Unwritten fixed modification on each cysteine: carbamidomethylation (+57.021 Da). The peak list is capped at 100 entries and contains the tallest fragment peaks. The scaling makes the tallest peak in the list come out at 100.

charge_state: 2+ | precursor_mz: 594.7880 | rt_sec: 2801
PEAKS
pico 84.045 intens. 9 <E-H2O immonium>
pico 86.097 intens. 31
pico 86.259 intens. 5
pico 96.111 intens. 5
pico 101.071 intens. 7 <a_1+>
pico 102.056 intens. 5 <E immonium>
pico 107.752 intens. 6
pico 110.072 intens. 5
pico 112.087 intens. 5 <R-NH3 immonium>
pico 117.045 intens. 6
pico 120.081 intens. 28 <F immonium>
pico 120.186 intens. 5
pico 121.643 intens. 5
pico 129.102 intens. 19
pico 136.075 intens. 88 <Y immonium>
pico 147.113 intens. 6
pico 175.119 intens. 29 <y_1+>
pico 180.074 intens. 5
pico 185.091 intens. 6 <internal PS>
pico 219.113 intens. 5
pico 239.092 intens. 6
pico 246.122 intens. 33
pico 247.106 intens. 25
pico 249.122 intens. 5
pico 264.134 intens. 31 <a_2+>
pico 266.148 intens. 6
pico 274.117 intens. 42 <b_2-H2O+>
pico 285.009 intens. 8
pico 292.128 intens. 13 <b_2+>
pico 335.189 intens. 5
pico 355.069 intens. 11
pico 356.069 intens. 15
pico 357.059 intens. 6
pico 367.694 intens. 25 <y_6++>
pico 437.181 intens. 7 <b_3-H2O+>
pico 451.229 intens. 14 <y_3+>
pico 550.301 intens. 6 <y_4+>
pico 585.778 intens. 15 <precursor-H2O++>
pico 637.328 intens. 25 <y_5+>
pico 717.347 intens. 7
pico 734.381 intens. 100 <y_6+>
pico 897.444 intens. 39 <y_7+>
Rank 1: QYYPSVFER (99%)
Modifications: none | Monoisotopic mass: 1187.5611 Da | Precursor mass error: +0.3 ppm | Intensity explained: 68% | Bond coverage: 6 of 8 | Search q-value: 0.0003 | Neutral mass: 1187.561 Da

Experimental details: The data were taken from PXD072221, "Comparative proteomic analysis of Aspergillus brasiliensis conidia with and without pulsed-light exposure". The sample was sourced from Aspergillus brasiliensis CBS 101740. Recorded for this sample: strain: CBS 101740; material: conidia; treatment: untreated control; dose: 0 J/cm2. Protease for the digest: trypsin. Instrument | Q Exactive HF.